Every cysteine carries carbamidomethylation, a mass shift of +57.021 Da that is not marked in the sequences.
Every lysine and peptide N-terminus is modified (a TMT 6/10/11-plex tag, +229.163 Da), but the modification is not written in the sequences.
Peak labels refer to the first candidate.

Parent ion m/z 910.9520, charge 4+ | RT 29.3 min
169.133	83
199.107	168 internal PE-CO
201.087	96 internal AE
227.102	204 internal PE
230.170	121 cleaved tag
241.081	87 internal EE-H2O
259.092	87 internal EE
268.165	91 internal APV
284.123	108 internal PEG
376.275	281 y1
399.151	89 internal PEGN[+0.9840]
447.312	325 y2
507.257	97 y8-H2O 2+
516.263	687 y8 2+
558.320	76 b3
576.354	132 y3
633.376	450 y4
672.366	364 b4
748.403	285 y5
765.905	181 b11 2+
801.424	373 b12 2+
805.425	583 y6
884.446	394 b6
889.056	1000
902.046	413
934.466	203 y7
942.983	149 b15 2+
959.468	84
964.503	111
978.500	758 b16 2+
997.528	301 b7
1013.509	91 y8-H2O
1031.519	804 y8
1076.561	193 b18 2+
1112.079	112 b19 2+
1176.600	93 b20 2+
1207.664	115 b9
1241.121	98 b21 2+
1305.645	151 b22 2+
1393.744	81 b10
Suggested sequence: AAWNPDLPLWHAPEGAPVAEEEPEGN[+0.9840]GEAK
Confidence: firm
Calculated mass: 3639.7887 Da | Intensity explained: 83% | Protein: Thioesterase domain-containing protein (CTHT_0044730, G0S966) | Protein positions: 144-173 | Species: Chaetomium thermophilum | Measured neutral mass: 3639.779 Da | Order not shown by the fragments: A1-W3, P5-D6, P8-L9, P13-G15, P17-V18

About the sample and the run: This one is from Thermochaetoides thermophila. Experimental condition: strain: CGMCC 3.17990; material: mycelium; medium: CCM medium; time: 3 days growth; temperature: 30, 50 and 55 °C mixed in one TMT set; fraction: 4. Protease: trypsin. Spectra from Q Exactive Plus, fragmentation method HCD.